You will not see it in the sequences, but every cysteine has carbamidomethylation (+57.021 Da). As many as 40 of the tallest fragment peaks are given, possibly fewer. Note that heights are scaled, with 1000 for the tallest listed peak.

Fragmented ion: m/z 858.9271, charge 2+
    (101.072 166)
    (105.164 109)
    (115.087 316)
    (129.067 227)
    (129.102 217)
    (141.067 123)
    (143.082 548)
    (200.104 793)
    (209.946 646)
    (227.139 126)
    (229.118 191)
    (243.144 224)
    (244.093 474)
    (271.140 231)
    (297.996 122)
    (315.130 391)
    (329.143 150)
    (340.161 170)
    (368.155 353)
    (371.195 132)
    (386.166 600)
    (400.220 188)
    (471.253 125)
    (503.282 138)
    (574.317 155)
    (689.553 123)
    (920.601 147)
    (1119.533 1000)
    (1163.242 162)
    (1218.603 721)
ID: AAGADIVGMEDLAEQVK
ID confidence: 0.99
Runners-up: nothing close
PTMs: none
Mass error: -0.2 ppm
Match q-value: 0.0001
Protein match: Large ribosomal subunit protein uL1 (rplA, Q0K603)
Precursor neutral mass: 1715.840 Da
Stretches of unproven order: G8-L12, E14-K17
Peak assignments: imm Q at 101.072 | a2 at 115.087 | internal-AG at 129.067 | y1-H2O at 129.102 | b2 at 143.082 | b3 at 200.104 | internal-DI at 229.118 | a4 at 243.144 | internal-GAD at 244.093 | b4 at 271.140 | internal-AGAD at 315.130 | internal-AEQ at 329.143 | b5-H2O at 368.155 | b5 at 386.166 | y4 at 503.282 | y5 at 574.317 | y10 at 1119.533 | y11 at 1218.603

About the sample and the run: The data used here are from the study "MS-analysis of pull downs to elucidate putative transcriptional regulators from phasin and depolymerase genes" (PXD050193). Origin (species): Cupriavidus necator H16. The sample: strain: Re2058/pCB113 (derived from H16); material: promoter pull-down eluate from crude protein extract; medium: mineral salts medium with canola oil and urea; treatment: promoter DNA pull-down. Proteins were subjected to digestion with trypsin. Which instrument? Q Exactive HF. Multiply charged fragments may be listed at their singly charged m/z, since the data were charge-deconvoluted.